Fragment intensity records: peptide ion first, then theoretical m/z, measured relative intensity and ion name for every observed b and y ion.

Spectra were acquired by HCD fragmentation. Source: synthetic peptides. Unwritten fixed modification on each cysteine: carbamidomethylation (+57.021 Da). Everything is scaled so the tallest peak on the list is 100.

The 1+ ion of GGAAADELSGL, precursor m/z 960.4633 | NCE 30
186.087	34	b3
257.124	73	b4
276.155	42	y3
328.162	68	b5
389.239	17	y4
443.188	76	b6
572.231	100	b7
685.315	54	b8
772.347	33	b9
829.369	20	b10

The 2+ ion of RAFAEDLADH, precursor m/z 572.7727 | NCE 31
156.077	100	y1
271.104	46	y2
342.141	13	y3
402.206	2	b7^2+
446.251	3	b4
455.225	16	y4
570.252	3	y5
575.294	8	b5
690.321	47	b6
803.405	18	b7
874.442	31	b8
988.437	4	y9
989.469	94	b9

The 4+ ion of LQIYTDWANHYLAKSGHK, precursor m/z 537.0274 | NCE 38
147.113	33	y1
242.150	100	b2
284.172	14	y2
341.193	14	y3
355.234	8	b3
428.225	37	y4
520.785	14	y9^2+
556.320	22	y5
577.807	4	y10^2+
613.325	22	y11^2+
627.357	33	y6
706.365	31	y12^2+
740.441	37	y7
763.879	12	y13^2+
814.402	22	y14^2+
895.934	12	y15^2+
903.505	55	y8
1040.564	16	y9
1154.607	10	y10
1225.644	4	y11

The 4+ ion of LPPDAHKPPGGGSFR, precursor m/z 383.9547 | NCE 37
175.119	18	y1
205.113	2	y3^2+
211.144	3	b2
322.187	11	y2
339.172	42	y7^2+
347.186	5	y10^3+
370.865	2	y11^3+
387.698	30	y8^2+
409.219	8	y3
441.558	2	y13^3+
451.746	3	y9^2+
466.241	8	y4
523.262	18	y5
580.284	60	y6
613.307	1	y12^2+
677.337	100	y7
774.389	99	y8
902.484	9	y9

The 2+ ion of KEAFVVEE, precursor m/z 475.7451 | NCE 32
148.060	98	y1
258.145	17	b2
277.103	19	y2
329.182	8	b3
376.171	5	y3
476.250	28	b4
575.319	100	b5
674.387	53	b6
803.430	13	b7

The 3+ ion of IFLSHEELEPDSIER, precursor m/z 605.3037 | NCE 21
175.119	2	y1
261.160	14	b2
304.162	2	y2
358.682	100	y6^2+
374.244	1	b3
417.246	2	y3
423.204	2	y7^2+
428.714	3	b7^2+
479.746	1	y8^2+
485.256	6	b8^2+
504.278	7	y4
549.777	32	b9^2+
598.303	2	b10^2+
619.305	6	y5
716.357	74	y6
720.834	5	y12^2+
777.376	37	y13^2+
845.400	5	y7
850.910	15	y14^2+
856.420	10	b7
958.484	1	y8
969.504	12	b8
1098.547	33	b9